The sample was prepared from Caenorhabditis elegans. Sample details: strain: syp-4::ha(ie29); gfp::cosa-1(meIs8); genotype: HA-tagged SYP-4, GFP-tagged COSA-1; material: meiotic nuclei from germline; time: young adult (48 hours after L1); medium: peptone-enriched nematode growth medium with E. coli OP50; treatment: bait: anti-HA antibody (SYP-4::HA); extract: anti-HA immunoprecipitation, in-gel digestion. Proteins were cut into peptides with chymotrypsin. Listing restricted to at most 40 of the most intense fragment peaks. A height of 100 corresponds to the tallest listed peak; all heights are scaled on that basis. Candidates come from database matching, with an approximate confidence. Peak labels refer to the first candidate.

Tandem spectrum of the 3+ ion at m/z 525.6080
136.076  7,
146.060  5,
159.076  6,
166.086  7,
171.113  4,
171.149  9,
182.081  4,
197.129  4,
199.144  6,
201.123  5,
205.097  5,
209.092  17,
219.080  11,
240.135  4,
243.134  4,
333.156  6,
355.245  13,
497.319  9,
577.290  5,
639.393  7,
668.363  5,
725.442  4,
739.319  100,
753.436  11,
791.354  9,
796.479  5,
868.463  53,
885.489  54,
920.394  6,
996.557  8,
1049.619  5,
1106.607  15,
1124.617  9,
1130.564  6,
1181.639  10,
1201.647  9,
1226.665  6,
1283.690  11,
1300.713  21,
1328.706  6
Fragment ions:
868.463	b9
1300.713	a13
1106.607	b11-H2O
355.245	b3
753.436	b8
1181.639	b12
171.149	a2
1124.617	b11
996.557	b10
639.393	b7
1328.706	b13
333.156	QGF internal
199.144	b2
725.442	a8
Rank 1: VVRIGGGNDKQGFPM
Probability correct: 99%
Modifications: none; Theoretical neutral mass: 1573.8035 Da; Explained intensity: 36%; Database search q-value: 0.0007; Protein's organism: Caenorhabditis elegans; Specificity: one end was not made by the enzyme; Order taken from the database: I4-G7, P14-M15